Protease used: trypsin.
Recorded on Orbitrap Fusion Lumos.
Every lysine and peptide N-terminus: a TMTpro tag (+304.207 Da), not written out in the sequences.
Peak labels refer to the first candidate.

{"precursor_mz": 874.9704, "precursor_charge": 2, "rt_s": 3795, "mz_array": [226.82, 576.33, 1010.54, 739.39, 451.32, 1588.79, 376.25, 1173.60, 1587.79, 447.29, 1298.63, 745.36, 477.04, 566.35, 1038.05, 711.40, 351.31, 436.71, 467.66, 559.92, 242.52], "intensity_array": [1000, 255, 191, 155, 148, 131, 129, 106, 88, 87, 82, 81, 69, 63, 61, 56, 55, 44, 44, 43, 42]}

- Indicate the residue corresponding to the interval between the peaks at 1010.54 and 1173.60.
  Difference 163.06, in line with tyrosine (Y) (residue mass 163.06).

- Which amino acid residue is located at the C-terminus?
  K, that is, lysine.

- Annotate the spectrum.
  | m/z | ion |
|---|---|
| 451.32 | y1 |
| 566.35 | y2 |
| 1010.54 | y6 |
| 1173.60 | y7 |
| 376.25 | b1 |
| 447.29 | b2 |
| 576.33 | b3 |
| 739.39 | b4 |
| 1298.63 | b9 |
| 711.40 | a4 |

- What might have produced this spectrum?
  AAEYPFEADK - secure, 99%

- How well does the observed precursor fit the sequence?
  The expected m/z is 874.9712, making the error -0.9 ppm.

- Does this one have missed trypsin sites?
  Missed sites: 0.